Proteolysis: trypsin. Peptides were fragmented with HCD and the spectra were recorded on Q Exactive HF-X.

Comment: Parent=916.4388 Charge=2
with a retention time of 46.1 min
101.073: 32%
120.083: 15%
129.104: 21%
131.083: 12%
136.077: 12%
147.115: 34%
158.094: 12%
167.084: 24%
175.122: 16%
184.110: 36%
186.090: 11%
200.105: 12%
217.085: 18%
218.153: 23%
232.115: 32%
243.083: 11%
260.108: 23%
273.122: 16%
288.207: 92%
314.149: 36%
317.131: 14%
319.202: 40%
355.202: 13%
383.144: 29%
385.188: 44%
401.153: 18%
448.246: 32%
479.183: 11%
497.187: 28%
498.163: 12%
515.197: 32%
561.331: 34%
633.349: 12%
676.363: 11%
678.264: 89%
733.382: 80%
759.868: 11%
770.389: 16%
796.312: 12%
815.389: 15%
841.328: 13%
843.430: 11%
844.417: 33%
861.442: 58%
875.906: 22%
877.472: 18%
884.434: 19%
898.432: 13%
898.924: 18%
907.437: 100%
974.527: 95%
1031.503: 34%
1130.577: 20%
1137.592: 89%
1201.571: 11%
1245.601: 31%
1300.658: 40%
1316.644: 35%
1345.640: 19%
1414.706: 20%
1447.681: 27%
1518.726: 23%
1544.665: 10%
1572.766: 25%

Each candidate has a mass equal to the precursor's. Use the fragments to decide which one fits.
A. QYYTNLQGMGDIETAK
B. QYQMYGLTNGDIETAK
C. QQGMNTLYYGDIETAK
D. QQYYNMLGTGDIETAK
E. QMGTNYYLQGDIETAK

E
b and y ions matched: 7 for A, 7 for B, 10 for C, 7 for D and 15 for E.

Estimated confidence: almost certain
Assigned peaks: a1 101.07; y1-H2O 129.10; imm. Y 136.08; y1 147.12; int. QG-CO 158.09; int. QG 186.09; y2 218.15; a2 232.12; b2-NH3 243.08; b2 260.11; int. GTN 273.12; b3 317.13; y3 319.20; b4-NH3 401.15; y4 448.25; b5-NH3 515.20; y5 561.33; y6 676.36; b6-NH3 678.26; y7 733.38; b7-NH3 841.33; y8-H2O 843.43; y8-NH3 844.42; y8 861.44; precursor-H2O++ 907.44; y9 974.53; y10 1137.59; y11 1300.66; y12 1414.71; y14 1572.77